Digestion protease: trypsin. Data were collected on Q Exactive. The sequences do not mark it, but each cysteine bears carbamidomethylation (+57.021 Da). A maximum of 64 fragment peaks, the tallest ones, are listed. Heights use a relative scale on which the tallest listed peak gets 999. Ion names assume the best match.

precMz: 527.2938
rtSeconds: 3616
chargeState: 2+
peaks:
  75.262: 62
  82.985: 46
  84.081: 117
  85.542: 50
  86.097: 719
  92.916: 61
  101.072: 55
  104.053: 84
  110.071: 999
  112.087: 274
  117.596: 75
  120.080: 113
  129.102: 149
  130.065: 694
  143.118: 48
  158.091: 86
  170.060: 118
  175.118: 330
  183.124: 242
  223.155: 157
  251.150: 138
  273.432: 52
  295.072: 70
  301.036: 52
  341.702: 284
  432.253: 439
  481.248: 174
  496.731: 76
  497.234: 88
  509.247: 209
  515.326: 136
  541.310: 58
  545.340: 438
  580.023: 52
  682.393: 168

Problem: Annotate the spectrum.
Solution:
86.10  imm(L/I)
101.07  imm(Q)
110.07  imm(H)
112.09  imm(R-NH3)
120.08  imm(F)
158.09  y1-NH3
175.12  y1
223.16  LH-CO internal
251.15  LH internal
341.70  y6++
432.25  y4
509.25  b4
545.34  y5
682.39  y6

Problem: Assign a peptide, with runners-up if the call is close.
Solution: (pyro)-QFLHISAVR (almost certain, 99%)

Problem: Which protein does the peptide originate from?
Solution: Trehalose synthase (treT, A0A0K2GH21), residues 31 to 39.

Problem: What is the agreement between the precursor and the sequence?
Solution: The calculated value is m/z 527.2956, and the resulting error is -3.5 ppm.

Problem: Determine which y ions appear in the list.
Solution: y1, y4, y5 and y6.

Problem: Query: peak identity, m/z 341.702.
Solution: Assignment for m/z 341.702: y6++, i.e. the last 6 residues (HISAVR), charge 2+.